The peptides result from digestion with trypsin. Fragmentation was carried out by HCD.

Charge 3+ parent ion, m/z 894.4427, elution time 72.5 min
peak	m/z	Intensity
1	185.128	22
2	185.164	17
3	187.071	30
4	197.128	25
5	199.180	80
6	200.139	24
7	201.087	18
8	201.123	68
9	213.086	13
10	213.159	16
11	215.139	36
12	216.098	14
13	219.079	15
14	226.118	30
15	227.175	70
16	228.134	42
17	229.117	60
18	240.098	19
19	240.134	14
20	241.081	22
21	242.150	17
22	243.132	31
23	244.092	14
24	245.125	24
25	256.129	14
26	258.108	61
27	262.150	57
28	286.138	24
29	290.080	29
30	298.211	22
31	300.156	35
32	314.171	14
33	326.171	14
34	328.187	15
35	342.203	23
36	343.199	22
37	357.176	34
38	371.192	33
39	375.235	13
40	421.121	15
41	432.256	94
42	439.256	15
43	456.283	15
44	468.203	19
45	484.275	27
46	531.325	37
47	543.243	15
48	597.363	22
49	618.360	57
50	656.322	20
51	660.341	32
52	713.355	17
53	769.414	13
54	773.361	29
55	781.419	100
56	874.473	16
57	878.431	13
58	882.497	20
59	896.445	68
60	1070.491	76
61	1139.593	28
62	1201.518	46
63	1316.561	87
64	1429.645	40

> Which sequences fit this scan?
  ILAEGIGEVQEIIDMC[Propionamide]DYSVGLSR | 90%

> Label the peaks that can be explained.
y(7)	781.419
y(4)	432.256
y(11)	1316.561
a(2)	199.180
y(9)	1070.491
b(2)	227.175
int. LS	201.123
y(8)	896.445
int. QE	258.108
int. EV	229.117
y(6)	618.360
y(2)	262.150
int. VQ	228.134
y(12)	1429.645
y(5)	531.325
int. EI-CO	215.139
int. EGI	300.156
int. EVQ	357.176
int. QEI	371.192
int. EI	243.132
int. EG	187.071
int. C[Propionamide]D	290.080
b(11)	1139.593
b(5)	484.275
int. GEV	286.138
y(2)-NH3	245.125
int. VQ-CO	200.139
int. IID	342.203
int. LA	185.128
b(6)	597.363
b(3)	298.211
b(9)	882.497
int. QE-H2O	240.098
int. AE	201.087
a(5)	456.283
int. DMC[Propionamide]	421.121
int. LAE	314.171
y(3)	375.235
y(8)-H2O	878.431

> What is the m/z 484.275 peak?
m/z 484.275 is labelled b(5), which refers to the first 5 residues (ILAEG), charge 1+.